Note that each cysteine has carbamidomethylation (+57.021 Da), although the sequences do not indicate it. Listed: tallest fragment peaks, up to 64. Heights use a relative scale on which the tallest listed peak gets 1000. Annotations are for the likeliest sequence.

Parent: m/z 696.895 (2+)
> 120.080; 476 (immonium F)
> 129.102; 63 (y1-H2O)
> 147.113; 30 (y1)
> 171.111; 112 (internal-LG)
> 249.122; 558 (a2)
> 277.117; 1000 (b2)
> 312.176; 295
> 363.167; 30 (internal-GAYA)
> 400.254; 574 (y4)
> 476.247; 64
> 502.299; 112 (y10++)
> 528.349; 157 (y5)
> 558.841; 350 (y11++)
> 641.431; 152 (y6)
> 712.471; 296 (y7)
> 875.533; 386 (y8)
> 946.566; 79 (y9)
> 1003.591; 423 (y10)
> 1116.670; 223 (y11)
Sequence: FELGAYALKPGVK
Confidence: 99%
Modifications: none
Theoretical neutral mass: 1391.7813 Da
Matched intensity: 93%
Backbone bonds with an ion: 9 of 12
Taxon: Pseudomonas putida
Stretches of unproven order: F1-E2, P10-V12

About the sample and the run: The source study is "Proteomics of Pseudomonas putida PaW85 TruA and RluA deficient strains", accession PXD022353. Biological source: Pseudomonas putida KT2440. Conditions of this sample: strain: PaW85 (KT2440 isogenic); material: whole cells; genotype: rluA deletion; medium: M9 glucose + casamino acids; time: mid-log phase. The protein sample was treated with trypsin for digestion. Instrument for these spectra: LTQ Orbitrap XL.